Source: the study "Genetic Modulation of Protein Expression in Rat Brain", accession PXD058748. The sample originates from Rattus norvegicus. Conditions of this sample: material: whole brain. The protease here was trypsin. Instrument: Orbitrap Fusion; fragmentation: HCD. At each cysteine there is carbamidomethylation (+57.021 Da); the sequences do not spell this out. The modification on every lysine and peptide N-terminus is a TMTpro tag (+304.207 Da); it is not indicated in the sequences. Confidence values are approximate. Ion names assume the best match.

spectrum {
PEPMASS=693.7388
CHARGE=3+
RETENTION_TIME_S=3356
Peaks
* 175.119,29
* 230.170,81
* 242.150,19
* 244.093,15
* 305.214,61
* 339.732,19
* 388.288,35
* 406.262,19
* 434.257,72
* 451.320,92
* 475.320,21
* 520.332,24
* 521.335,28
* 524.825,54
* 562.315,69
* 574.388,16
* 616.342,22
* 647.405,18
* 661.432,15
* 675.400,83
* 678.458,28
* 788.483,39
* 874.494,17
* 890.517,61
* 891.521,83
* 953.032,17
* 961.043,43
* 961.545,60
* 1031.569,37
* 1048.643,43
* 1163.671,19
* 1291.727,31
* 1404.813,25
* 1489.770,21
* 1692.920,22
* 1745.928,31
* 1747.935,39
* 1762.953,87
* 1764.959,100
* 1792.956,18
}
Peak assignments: y_1 at 451.32, y_3 at 678.46, y_3²⁺ at 339.73, y_6 at 1048.64, y_6²⁺ at 524.83, y_7 at 1163.67, y_8 at 1291.73, y_9 at 1404.81, b_1 at 434.26, b_2 at 562.32, b_3 at 675.40, b_4 at 788.48, b_6 at 1031.57, y_3-NH3 at 661.43, a_1 at 406.26, a_3 at 647.41, internal QL at 242.15, internal QD at 244.09, whole tag at 305.21
Interpretation: EQLIQDLQEARK (prob. 0.99)
Calculated mass: 2078.1981 Da
Mass error: -1.7 ppm
Explained intensity: 47%
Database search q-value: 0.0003
From protein: GRIP1-associated protein 1 (Gripap1, Q9JHZ4)
Protein positions: 409-420
Taxon: Rattus norvegicus
Order taken from the database: L7-E9, A10-R11